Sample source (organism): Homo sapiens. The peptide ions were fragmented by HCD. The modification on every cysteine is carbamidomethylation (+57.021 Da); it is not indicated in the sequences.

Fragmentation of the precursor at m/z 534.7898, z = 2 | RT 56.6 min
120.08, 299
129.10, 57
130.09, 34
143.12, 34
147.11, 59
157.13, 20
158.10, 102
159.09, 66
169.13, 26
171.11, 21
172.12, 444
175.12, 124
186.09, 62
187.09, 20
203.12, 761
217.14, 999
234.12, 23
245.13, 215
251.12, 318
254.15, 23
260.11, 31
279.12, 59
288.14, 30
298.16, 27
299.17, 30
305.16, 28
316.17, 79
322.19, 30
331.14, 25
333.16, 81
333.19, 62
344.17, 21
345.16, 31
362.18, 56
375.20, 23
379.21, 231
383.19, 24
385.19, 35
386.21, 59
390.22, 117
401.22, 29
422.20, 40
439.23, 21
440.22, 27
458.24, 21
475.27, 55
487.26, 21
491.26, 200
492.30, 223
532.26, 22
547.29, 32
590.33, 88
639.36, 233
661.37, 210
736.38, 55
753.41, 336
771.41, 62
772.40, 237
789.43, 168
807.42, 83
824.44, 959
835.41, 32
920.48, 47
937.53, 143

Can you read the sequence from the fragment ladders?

Precursor m/z = 534.7898, charge = 2+, neutral mass = 1067.565 Da.

In the y series, reading runs from the C-terminus and begins at water plus a proton (19.018):
y1 175.12: +156.10 = R
y2 322.19: +147.07 = F
y3 379.21: +57.02 = G
y4 492.30: +113.09 = L/I
y5 639.36: +147.06 = F
y6 753.41: +114.05 = N
y7 824.44: +71.03 = A
y8 937.53: +113.09 = L/I
The whole peptide (MH+) lies 131.04 above the last y ion, matching M

Series: b; read from: N-terminus; start: a proton (1.007):
b2 245.13: +244.12 = a gap that may be F + P, or L/I + M (this step gives no order)
b3 316.17: +71.04 = A

The matching sequence is MLANFLGFR, which has a calculated mass of 1067.559 Da. Note that the steps do not separate L from I.

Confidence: firm
Fragment ions:
217.14  a2
824.44  y7
753.41  y6
120.08  imm F
639.36  y5
379.21  y3
492.30  y4
245.13  b2
937.53  y8
175.12  y1
807.42  y7-NH3
333.16  int ANF
316.17  b3
186.09  int AN
362.18  y3-NH3
736.38  y6-NH3
475.27  y4-NH3
143.12  int LG-CO
299.17  int LAN
322.19  y2
305.16  y2-NH3
298.16  b3-H2O
375.20  int NFL
171.11  int LG
Probably mixed in: FMQAVTGWK (2+, m/z 534.27): y1 147.11, b2 279.12, y2 333.19, y3 390.22, y4 491.26, y5 590.33, y6 661.37, y7 789.43